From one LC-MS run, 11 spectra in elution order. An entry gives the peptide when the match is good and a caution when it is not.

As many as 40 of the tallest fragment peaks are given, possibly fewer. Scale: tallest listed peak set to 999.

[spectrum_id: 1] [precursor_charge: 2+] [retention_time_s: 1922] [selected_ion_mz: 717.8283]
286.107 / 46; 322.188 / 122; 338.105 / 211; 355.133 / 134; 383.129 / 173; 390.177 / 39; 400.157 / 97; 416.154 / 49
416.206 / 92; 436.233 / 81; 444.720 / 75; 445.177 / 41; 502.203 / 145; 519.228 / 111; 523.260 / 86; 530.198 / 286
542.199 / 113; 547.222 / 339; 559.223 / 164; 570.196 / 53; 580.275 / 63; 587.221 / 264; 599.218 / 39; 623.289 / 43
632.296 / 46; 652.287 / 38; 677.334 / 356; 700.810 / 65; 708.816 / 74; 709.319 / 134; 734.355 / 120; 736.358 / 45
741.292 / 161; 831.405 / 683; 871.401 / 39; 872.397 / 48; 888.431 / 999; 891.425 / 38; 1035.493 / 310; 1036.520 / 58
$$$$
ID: [Carbamidomethyl]-GGGGNFGPGPGSNFR
Confidence in the match: 45%
Other candidates: something else - 55%
Neutral mass: 1433.642 Da
Annotated peaks: 322.188 [y2]; 436.233 [y3]; 523.260 [y4]; 580.275 [y5]; 677.334 [y6]; 734.355 [y7]; 831.405 [y8]; 416.206 [y8^2]; 888.431 [y9]; 444.720 [y9^2]; 1035.493 [y10]; 632.296 [y13^2]; 400.157 [b5]; 547.222 [b6]; 871.401 [y9-17]; 623.289 [y13-18^2]; 652.287 [y14-17^2]; 383.129 [b5-17]; 530.198 [b6-17]; 587.221 [b7-17]; 741.292 [b9-17]; 519.228 [a6]; 708.816 [p-18^2]; 709.319 [p-17^2]

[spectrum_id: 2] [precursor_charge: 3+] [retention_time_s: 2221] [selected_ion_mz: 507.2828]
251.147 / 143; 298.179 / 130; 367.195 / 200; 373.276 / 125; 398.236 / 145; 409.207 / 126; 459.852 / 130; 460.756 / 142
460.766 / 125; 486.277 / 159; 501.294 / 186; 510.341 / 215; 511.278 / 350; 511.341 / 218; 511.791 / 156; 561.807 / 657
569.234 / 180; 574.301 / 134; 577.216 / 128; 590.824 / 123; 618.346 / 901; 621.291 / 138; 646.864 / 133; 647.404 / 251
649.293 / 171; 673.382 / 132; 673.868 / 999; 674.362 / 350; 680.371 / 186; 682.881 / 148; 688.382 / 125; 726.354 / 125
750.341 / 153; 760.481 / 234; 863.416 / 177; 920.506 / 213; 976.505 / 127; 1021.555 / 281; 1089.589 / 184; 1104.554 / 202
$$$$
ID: no reliable match
Neutral mass: 1518.827 Da

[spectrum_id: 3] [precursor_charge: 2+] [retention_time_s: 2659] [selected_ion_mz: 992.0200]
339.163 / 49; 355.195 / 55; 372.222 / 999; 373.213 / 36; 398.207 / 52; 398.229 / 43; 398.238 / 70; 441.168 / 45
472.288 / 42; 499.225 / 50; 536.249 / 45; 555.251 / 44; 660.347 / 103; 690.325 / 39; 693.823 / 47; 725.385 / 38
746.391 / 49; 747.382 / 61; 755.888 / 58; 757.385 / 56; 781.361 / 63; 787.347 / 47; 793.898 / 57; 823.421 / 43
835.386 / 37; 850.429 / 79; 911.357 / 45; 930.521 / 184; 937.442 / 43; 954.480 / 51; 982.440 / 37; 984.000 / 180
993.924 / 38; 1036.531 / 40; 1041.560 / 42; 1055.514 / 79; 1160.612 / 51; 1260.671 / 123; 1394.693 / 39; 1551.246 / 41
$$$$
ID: [Carbamidomethyl]-LLNGPGDVETGTSITVPQK
Confidence in the match: 40%
Other candidates: something else - 60%
Neutral mass: 1982.025 Da
Annotated peaks: 372.222 [y3]; 930.521 [y9]; 1160.612 [y11]; 850.429 [y17^2]; 398.238 [b3]; 823.421 [b8]; 355.195 [y3-17]; 755.888 [y15-18^2]

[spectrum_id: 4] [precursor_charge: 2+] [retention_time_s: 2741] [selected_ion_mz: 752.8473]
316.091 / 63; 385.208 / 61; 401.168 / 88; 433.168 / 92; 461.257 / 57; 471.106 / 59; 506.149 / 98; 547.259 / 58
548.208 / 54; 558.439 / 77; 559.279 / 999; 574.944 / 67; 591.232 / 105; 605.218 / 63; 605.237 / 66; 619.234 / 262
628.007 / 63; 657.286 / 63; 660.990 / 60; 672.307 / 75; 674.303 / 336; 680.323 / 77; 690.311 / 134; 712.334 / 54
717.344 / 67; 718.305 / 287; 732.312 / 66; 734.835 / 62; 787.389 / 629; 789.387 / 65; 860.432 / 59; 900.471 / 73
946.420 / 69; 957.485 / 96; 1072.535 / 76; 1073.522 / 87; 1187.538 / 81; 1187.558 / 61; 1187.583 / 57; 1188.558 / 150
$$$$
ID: VW[Dioxidation]DDGIIDPADTR
Confidence in the match: 85%
Other candidates: something else - 15%
Protein match: Methylcrotonoyl-CoA carboxylase beta chain, mitochondrial (MCCC2, Q9HCC0); Protein positions: 526-538; Neutral mass: 1503.680 Da
Annotated peaks: 559.279 [y5]; 674.303 [y6]; 787.389 [y7]; 900.471 [y8]; 957.485 [y9]; 1072.535 [y10]; 1187.558 [y11]; 433.168 [b3]; 548.208 [b4]; 605.218 [b5]; 718.305 [b6]; 946.420 [b8]; 657.286 [y6-17]; 690.311 [a6]; 401.168 [int. DDGI]; 506.149 [int. W[Dioxidation]DDG]

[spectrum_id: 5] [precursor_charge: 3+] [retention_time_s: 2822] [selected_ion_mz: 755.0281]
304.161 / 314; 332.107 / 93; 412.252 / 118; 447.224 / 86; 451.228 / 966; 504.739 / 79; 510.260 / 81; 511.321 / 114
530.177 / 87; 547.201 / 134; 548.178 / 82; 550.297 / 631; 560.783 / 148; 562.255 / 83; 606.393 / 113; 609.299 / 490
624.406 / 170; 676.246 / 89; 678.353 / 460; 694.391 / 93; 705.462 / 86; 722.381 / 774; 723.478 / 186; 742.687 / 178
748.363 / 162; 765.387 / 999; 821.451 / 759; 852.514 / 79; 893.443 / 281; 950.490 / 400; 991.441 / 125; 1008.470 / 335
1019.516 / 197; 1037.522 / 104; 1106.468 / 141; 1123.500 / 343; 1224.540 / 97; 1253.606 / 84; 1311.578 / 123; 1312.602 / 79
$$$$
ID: GNFDWSLTFGWETLPPHEK selected as M+2
Confidence in the match: 60%
Other candidates: GRPHTWAVDSHSRIC[Carbamidomethyl]TTQGP - 5%; something else - 35%
Neutral mass: 2262.062 Da (M+2 peak)
Annotated peaks (first sequence): 510.260 [y4]; 304.161 [y5^2]; 821.451 [y7]; 950.490 [y8]; 1311.578 [b11]; 748.363 [p-18^3]

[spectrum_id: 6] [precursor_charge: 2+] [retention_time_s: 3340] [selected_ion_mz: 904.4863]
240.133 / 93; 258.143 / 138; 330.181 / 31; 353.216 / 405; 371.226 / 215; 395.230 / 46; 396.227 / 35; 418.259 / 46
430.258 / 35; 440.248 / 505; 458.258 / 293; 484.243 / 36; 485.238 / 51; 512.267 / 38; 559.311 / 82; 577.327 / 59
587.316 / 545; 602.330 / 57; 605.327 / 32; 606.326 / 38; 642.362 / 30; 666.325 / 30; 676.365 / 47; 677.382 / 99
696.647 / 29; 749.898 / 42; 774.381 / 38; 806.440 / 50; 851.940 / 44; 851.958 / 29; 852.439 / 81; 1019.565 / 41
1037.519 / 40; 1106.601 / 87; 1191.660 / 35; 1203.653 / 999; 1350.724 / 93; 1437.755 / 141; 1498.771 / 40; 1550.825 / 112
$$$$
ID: [Carbamidomethyl]-VTLSFPSTLQTGTGTLK
Confidence in the match: 70%
Other candidates: something else - 30%
Neutral mass: 1806.958 Da
Annotated peaks: 418.259 [y4]; 677.382 [y7]; 1019.565 [y10]; 1106.601 [y11]; 1203.653 [y12]; 602.330 [y12^2]; 1350.724 [y13]; 1437.755 [y14]; 1550.825 [y15]; 258.143 [b2]; 371.226 [b3]; 458.258 [b4]; 605.327 [b5]; 559.311 [y6-17]; 240.133 [b2-18]; 353.216 [b3-18]; 440.248 [b4-18]; 587.316 [b5-18]

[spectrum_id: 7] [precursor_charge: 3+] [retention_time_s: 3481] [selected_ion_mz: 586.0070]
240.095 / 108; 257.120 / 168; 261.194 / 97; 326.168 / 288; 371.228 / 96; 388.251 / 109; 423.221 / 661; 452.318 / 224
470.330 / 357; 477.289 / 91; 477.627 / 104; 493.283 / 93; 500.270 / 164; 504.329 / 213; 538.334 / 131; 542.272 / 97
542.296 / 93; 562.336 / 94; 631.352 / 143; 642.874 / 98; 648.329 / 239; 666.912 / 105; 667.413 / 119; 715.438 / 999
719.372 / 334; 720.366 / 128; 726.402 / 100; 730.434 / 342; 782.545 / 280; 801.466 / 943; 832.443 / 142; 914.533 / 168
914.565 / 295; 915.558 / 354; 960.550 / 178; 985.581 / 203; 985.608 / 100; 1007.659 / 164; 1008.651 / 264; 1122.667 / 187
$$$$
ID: DPLPPLDPQAIKPILK selected as M+1
Confidence in the match: 80%
Other candidates: something else - 20%
Neutral mass: 1754.999 Da (M+1 peak)
Annotated peaks: 470.330 [y4]; 782.545 [y7]; 1007.659 [y9]; 504.329 [y9^2]; 666.912 [y12^2]; 715.438 [y13^2]; 326.168 [b3]; 423.221 [b4]; 452.318 [y4-18]; 538.334 [int. PQAIK]; 648.329 [int. PPLDPQ]; 667.413 [y12^2 iso1]

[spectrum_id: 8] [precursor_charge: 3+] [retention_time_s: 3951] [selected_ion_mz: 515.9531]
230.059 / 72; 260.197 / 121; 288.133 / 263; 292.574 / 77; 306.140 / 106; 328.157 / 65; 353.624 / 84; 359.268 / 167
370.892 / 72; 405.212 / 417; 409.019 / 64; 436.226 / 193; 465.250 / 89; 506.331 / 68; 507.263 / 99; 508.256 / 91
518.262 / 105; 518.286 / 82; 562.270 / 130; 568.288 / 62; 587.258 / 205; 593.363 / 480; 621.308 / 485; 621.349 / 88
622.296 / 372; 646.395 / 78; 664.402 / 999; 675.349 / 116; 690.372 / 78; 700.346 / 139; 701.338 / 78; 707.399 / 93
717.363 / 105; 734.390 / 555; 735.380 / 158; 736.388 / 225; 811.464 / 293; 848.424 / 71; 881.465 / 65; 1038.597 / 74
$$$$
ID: NAIHANLFASFVLK selected as M+1
Confidence in the match: 90%
Other candidates: nothing close
Protein match: Glucagon receptor (GCGR, P47871); Protein positions: 174-187; Neutral mass: 1544.837 Da (M+1 peak)
Annotated peaks: 260.197 [y2]; 359.268 [y3]; 506.331 [y4]; 593.363 [y5]; 664.402 [y6]; 811.464 [y7]; 1038.597 [y9]; 436.226 [b4]; 507.263 [b5]; 621.308 [b6]; 734.390 [b7]; 881.465 [b8]; 646.395 [y6-18]; 707.399 [y13-17^2]; 717.363 [b7-17]; 405.212 [int. ASFV]

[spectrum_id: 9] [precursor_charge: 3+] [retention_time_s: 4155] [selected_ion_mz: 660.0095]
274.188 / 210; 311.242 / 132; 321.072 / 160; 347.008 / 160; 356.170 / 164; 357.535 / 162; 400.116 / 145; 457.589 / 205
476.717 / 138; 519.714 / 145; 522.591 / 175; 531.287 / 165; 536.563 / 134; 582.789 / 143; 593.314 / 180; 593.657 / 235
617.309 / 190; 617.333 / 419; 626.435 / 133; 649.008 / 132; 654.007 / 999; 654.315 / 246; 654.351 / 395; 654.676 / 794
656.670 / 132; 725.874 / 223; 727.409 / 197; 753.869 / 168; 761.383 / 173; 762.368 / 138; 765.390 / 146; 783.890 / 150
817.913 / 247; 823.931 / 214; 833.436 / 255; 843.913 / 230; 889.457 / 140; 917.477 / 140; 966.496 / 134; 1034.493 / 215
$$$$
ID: EALVDTLTGILSPVQEVR + a calcium ion in place of two protons (+37.947 Da) (site open)
Confidence in the match: 30%
Other candidates: something else - 70%
Neutral mass: 1977.007 Da
Annotated peaks: 274.188 [y2]; 531.287 [y4]; 727.409 [y6]; 889.457 [y16^2]; 593.314 [y16^3]; 823.931 [y15-18^2]; 654.007 [p-18^3]

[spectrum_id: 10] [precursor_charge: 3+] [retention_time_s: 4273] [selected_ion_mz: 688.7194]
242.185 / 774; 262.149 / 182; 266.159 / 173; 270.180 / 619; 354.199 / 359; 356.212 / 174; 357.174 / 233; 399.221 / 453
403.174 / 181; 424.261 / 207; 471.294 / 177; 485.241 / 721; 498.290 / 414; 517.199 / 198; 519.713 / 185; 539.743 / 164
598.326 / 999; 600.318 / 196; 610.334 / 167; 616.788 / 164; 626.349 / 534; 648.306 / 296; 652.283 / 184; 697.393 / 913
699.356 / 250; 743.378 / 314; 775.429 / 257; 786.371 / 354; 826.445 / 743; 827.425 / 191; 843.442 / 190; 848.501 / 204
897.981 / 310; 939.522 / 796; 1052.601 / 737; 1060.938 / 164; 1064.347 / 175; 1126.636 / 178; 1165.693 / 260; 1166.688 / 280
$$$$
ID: [Carbamidomethyl]-LVEVQC[Carbamidomethyl]LLLLEVLGGSHK
Confidence in the match: 75%
Other candidates: something else - 25%
Neutral mass: 2063.136 Da
Annotated peaks: 485.241 [y5]; 598.326 [y6]; 697.393 [y7]; 826.445 [y8]; 939.522 [y9]; 1052.601 [y10]; 1165.693 [y11]; 897.981 [y16^2]; 270.180 [b2]; 399.221 [b3]; 498.290 [b4]; 626.349 [b5]; 786.371 [b6]; 266.159 [y2-18]; 775.429 [y14-17^2]; 242.185 [a2]; 357.174 [int. EVQ]; 1166.688 [y11 iso1]

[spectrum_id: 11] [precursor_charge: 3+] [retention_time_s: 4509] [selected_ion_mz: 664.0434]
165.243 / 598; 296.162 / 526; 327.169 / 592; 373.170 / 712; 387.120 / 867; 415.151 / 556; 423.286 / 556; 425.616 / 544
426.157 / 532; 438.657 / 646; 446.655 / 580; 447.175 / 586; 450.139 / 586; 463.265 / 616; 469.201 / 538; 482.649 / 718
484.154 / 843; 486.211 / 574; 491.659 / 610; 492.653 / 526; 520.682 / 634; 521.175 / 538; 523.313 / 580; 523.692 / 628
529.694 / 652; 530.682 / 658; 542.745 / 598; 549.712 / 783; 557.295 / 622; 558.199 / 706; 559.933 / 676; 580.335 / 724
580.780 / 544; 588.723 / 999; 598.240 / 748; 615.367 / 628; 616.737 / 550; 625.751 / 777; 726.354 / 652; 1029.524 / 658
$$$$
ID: unknown
Neutral mass: 1989.108 Da

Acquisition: Derived from Homo sapiens. The sample: strain: FreeStyle 293-F; material: cells; treatment: vehicle (DMSO); time: 10 min. Digestion was done with trypsin.